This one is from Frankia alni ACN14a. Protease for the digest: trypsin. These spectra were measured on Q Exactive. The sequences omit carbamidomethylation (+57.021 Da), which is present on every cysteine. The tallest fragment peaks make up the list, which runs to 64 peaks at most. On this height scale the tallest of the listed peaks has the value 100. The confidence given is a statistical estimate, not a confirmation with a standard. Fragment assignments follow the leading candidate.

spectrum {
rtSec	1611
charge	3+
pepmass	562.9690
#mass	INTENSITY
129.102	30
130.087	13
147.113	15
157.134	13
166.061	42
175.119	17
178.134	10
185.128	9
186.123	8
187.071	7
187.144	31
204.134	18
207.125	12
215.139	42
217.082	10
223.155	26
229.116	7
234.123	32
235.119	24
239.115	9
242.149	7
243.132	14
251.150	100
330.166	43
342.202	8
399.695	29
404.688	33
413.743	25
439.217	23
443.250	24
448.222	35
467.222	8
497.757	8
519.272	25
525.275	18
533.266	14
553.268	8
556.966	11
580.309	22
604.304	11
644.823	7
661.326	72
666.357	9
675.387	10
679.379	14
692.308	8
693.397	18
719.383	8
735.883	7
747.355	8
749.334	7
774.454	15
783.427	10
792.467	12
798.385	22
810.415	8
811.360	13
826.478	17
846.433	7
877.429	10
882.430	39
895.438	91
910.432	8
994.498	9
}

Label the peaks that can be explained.
129.102,y1-18
130.087,y1-17
147.113,y1
186.123,y2-18
204.134,y2
207.125,PH-28 internal
217.082,TD internal
223.155,a2
229.116,DL internal
235.119,PH internal
239.115,HT internal
251.150,b2
330.166,TDL internal
342.202,DLL internal
399.695,y10(2+)
439.217,y11-18(2+)
443.250,TDLL internal
448.222,y11(2+)
467.222,b4
497.757,y12(2+)
525.275,y17(3+)
533.266,y7
556.966,prec-18(3+)
580.309,b5
604.304,y8
661.326,y9
675.387,b6-18
693.397,b6
774.454,b7-18
792.467,b7
798.385,y10
877.429,y11-18
895.438,y11
994.498,y12

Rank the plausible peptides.
1. LHTDLLVPHGAGGSGAGK | 99%